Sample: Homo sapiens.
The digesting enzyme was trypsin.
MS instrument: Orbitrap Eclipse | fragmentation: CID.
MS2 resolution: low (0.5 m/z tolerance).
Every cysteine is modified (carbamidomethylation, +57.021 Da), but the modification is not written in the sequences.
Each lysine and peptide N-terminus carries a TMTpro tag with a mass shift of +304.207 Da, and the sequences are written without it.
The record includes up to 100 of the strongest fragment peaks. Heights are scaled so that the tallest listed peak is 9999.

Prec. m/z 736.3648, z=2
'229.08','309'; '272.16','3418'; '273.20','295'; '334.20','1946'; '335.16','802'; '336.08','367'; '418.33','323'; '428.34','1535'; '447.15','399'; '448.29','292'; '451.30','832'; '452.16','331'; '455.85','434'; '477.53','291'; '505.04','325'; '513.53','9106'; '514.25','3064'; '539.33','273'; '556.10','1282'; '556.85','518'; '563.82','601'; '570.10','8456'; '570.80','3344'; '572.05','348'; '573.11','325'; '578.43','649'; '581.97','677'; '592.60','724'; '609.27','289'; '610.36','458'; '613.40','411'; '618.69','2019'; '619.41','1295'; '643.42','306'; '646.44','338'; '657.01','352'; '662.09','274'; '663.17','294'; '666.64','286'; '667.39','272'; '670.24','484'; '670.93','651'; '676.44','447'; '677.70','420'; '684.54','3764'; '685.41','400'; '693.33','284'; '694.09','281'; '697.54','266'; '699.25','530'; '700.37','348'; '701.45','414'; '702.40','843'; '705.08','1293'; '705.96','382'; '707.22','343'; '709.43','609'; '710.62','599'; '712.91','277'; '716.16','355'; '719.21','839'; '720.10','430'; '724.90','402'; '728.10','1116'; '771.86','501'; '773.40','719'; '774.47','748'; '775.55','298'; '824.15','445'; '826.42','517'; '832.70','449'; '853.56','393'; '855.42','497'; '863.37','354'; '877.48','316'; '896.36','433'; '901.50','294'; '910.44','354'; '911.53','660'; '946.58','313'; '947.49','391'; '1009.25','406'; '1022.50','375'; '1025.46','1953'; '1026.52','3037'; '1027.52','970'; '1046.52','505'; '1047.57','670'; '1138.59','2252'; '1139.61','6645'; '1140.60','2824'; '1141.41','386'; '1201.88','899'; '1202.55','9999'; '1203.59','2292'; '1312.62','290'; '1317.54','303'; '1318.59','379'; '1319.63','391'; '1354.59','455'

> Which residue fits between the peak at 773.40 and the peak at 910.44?
They sit 137.04 apart, and that matches histidine (H) (residue mass 137.06).

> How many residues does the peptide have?
10 residues in total.

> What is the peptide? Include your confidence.
YAAYHDLPMS
Probability correct: 95%

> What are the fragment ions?
334.20 (y3), 447.15 (y4), 513.53 (b6^2), 539.33 (b2), 570.10 (b7^2), 610.36 (b3), 618.69 (b8^2), 699.25 (y6), 773.40 (b4), 910.44 (b5), 1025.46 (b6), 1138.59 (b7)

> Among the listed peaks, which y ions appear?
y3, y4 and y6.

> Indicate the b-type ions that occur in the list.
b2, b3, b4, b5, b6, b7 and b8.

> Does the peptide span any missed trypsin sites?
No, none.